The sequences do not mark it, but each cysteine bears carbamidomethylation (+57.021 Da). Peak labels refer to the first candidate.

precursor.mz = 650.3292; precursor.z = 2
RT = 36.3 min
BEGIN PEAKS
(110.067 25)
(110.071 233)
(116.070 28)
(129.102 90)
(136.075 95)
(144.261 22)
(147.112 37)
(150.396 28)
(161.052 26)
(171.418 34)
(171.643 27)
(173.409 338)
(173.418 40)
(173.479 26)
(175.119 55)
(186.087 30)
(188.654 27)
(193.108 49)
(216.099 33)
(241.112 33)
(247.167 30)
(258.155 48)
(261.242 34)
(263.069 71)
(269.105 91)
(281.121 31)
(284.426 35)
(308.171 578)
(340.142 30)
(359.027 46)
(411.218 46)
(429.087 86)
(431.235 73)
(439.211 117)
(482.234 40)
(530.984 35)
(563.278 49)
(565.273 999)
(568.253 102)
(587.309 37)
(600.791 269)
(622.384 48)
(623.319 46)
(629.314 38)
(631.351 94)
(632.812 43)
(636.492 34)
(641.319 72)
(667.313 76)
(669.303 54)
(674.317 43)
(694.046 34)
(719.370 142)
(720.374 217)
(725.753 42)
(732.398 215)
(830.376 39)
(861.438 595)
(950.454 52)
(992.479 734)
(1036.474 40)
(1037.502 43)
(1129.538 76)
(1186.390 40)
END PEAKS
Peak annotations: 175.119 y1 +R; 431.235 y4 +GQA; 631.351 y6 +SL; 732.398 y7 +T; 861.438 y8 +E; 992.479 y9 +M; 1129.538 y10 +H; 565.273 y10++; 600.791 y11++ +A; 308.171 b3 +VAH; 439.211 b4 +M; 568.253 b5 +E; 669.303 b6 +T; 411.218 a4; 641.319 parent-H2O++; 186.087 internal GQ; 241.112 internal HM-CO; 269.105 internal HM; 340.142 internal AHM; 110.071 imm(H)
Proposed sequence: VAHMETSLGQAR
Confidence: almost certain
Lower-ranked matches: -
Monoisotopic mass: 1298.6401 Da; Mass error: +2.9 ppm; Share of listed intensity explained: 65%; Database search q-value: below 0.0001; Source protein: Nestin (NES, P48681); Neutral mass: 1298.644 Da

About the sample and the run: Organism: Homo sapiens. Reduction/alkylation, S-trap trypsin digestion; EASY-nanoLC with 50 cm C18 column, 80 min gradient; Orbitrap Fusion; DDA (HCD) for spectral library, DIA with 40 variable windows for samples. Proteins were subjected to digestion with trypsin. These are HCD spectra acquired on Orbitrap Fusion.